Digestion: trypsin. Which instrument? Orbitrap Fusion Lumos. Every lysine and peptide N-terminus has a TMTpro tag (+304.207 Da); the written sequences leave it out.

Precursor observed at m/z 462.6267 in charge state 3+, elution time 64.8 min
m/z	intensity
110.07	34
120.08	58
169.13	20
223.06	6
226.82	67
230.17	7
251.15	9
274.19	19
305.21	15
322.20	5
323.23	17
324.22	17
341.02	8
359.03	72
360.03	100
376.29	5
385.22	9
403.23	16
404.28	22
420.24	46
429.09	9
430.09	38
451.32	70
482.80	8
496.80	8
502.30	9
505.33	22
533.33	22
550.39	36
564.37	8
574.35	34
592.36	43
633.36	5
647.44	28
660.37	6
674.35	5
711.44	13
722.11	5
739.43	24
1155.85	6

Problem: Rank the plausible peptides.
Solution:
* VTSFPVK (prob. 99%)

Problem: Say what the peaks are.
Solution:
y1 451.32
Imm-F 120.08
b3 592.36
y2 550.39
b3-H2O 574.35
y3 647.44
b4 739.43
b1 404.28
b2 505.33
y3^2 324.22
tag ion 305.21
a4 711.44
a3 564.37
a1 376.29